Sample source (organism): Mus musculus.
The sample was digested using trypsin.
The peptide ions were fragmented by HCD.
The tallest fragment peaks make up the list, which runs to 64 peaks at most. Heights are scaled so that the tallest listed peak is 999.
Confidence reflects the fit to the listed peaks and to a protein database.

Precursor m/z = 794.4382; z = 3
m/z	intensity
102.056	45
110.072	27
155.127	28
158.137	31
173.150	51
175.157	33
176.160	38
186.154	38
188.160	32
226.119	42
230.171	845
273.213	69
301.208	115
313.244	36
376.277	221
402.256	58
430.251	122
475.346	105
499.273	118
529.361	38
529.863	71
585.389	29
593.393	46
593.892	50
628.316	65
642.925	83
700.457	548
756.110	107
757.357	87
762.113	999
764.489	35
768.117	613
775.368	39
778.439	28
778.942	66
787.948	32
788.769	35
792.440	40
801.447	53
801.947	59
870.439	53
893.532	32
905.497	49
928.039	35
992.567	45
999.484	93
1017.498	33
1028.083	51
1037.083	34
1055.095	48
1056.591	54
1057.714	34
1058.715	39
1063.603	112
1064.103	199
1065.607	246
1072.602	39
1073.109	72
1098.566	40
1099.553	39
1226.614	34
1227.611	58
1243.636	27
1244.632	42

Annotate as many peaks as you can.
230.171,tag ion
700.457,y(4)
376.277,y(1)
430.251,b(2)
499.273,b(3)-H3PO4
301.208,b(1)
475.346,y(2)
999.484,b(7)-H3PO4
757.357,b(5)-H3PO4
642.925,y(7)++
273.213,a(1)
628.316,b(4)-H3PO4
402.256,a(2)
870.439,b(6)-H3PO4
593.892,y(6)++ 13C
593.393,y(6)++
102.056,immonium E
792.440,b(10)-H3PO4++
1058.715,y(5) 13C
529.361,y(5)++
788.769,p-NH3+++
1226.614,b(9)-H3PO4
1057.714,y(5)

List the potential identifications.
{"(tmt)-AES(ph)EELEVQK(tmt)PQVK(tmt)": "99%"}

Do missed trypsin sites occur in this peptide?
Zero.